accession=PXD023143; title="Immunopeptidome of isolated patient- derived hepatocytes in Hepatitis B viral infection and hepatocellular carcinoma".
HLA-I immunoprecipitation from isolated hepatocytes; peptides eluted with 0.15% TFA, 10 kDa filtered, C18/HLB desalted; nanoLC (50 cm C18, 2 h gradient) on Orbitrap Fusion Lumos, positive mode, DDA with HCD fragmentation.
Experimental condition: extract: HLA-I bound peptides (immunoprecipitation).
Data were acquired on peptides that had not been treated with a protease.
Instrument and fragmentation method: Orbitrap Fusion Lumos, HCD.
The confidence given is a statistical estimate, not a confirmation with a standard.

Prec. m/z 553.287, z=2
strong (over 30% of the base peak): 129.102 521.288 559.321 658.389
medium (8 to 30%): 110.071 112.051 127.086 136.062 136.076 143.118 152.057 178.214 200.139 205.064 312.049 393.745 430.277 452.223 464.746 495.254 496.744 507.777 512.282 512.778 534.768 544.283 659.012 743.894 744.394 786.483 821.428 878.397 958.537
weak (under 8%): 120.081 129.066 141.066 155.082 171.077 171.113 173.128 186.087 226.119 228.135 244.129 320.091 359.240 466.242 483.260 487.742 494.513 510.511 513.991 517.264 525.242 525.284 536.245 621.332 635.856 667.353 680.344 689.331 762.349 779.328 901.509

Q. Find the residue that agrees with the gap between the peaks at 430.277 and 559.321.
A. The gap equals 129.044 and corresponds to glutamate (E), which has a residue mass of 129.043.

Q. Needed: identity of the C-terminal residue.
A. Leucine or isoleucine, symbol L/I.

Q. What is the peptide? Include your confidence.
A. M[Oxidation]GDKVEARAI
Conf.: 99%
Not ruled out: none in contention

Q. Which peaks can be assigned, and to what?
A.
141.066  b2-CH4SO
205.064  b2
320.091  b3
359.240  y3
393.745  y7++
430.277  y4
452.223  b8++
487.742  b9++
521.288  prec-CH4SO++
544.283  prec-H2O++
559.321  y5
658.389  y6
786.483  y7
901.509  y8
958.537  y9

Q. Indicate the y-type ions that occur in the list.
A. y3, y4, y5, y6, y7, y8 and y9.

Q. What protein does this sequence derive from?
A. Pyruvate carboxylase, mitochondrial (PC, P11498), residues 149 to 158.

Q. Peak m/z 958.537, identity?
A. m/z 958.537, ion y9, the last 9 residues (GDKVEARAI), charge 1+.

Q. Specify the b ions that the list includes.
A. b2, b3, b8 and b9.